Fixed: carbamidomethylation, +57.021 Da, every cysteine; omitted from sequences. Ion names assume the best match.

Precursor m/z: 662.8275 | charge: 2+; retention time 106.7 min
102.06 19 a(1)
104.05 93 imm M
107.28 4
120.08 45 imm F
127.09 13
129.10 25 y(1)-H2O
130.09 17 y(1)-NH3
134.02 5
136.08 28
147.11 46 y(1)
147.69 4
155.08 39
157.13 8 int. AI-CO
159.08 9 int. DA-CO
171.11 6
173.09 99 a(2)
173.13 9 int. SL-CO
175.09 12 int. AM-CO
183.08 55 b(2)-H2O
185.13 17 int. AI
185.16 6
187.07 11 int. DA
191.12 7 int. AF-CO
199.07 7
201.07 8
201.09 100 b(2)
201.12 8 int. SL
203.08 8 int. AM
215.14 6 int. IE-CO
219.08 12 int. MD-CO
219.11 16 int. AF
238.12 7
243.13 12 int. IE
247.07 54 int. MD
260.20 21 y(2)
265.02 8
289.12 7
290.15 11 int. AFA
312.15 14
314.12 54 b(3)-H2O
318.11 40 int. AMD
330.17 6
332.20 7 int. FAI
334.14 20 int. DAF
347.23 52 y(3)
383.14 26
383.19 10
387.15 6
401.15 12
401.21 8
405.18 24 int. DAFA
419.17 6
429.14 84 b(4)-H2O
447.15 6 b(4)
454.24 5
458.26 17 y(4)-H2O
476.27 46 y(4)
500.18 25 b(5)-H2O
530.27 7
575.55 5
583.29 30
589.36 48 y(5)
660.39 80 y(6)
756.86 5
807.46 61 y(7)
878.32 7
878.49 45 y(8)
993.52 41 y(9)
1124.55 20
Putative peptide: EAMDAFAIESLK
Certainty: 99%
Theoretical neutral mass: 1323.6381 Da | Precursor neutral mass: 1323.640 Da | Residues whose order the peaks leave open: E1-A2

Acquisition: The sample was digested using trypsin. Data were collected with HCD fragmentation on Q Exactive.